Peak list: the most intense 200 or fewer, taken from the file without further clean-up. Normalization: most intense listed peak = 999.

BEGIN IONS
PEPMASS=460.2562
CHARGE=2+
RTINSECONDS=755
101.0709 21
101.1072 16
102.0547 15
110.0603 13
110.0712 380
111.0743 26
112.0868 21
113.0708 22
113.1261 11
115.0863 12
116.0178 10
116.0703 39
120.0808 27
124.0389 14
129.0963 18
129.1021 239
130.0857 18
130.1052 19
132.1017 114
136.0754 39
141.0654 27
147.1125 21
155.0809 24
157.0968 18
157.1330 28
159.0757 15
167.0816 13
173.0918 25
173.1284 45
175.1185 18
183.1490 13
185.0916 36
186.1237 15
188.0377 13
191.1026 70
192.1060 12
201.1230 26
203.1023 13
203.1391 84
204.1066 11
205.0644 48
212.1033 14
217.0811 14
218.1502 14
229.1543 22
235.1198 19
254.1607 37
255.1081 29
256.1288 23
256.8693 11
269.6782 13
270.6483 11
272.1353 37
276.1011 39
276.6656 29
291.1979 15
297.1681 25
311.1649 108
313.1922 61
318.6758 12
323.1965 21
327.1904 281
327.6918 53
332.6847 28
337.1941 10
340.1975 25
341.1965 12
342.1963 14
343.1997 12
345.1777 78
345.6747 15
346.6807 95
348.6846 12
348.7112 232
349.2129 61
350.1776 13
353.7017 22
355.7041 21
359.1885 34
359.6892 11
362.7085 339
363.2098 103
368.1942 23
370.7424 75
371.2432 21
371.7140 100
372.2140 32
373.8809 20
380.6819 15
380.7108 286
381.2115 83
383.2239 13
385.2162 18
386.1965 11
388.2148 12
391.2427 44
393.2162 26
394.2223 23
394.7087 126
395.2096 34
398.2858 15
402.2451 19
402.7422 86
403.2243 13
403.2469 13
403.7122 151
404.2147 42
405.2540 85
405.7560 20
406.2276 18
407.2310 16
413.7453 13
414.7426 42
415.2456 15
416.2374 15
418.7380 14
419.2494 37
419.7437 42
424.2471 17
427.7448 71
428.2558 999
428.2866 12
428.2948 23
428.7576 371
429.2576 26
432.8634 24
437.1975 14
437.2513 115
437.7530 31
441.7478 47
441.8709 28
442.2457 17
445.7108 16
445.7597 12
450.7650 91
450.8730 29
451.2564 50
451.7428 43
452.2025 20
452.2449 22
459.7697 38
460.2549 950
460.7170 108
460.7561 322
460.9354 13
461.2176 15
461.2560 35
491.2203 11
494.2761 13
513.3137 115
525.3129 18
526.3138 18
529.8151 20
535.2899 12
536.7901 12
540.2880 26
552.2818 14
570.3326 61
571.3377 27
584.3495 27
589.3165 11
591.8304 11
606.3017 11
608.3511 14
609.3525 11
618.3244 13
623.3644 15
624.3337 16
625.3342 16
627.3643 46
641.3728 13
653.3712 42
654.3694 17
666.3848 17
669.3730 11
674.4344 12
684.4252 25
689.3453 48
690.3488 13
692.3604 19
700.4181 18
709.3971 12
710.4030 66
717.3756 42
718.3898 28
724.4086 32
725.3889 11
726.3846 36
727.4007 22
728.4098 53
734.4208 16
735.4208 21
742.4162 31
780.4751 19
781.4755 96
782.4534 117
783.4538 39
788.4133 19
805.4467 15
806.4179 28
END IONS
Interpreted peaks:
132.1017,y1 +L
203.1391,y2 +A
350.1776,y3 +M[+15.9949]
535.2899,y5 +KG
402.7422,y7^2 +RL
272.1353,b2 +DR
385.2162,b3 +L
513.3137,b4 +K
570.3326,b5 +G
717.3756,b6 +M[+15.9949]
359.1885,b6^2
788.4133,b7 +A
394.7087,b7^2
343.1997,y4-64
370.7424,y7-64^2
255.1081,b2-17
368.1942,b3-17
276.6656,b5-18^2
653.3712,b6-64
724.4086,b7-64
386.1965,b7-17^2
428.2558,parent-64^2
451.7428,parent-17^2
460.2549,parent^2
101.1072,imm. K
112.0868,imm. R-17
359.6892,b6^2 13C
371.2432,y7-64^2 13C
395.2096,b7^2 13C
403.2469,y7^2 13C
428.7576,parent-64^2 13C
429.2576,parent-64^2 13C2
452.2449,parent-17^2 13C
460.7561,parent^2 13C
461.2560,parent^2 13C2
571.3377,b5 13C
654.3694,b6-64 13C
Proposed peptide: DRLKGM[+15.9949]AL [90%]
Modified residues: oxidation on M6 | Precursor mass error: +2.3 ppm | Share of listed intensity explained: 38% | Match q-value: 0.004 | Protein match: Msx2-interacting protein (SPEN, Q96T58) | Location: 549-556 | Species: Homo sapiens | Neutral mass: 918.498 Da | Residues whose order the peaks leave open: none

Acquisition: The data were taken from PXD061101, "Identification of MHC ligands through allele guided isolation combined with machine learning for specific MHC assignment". Source organism: Homo sapiens. Sample details: strain: LP-1; material: cell line MHC class I immunopeptides; extract: 35% acetonitrile C18 elution. Measurement was carried out with no protease digestion. Instrument: Q Exactive (fragmentation by HCD).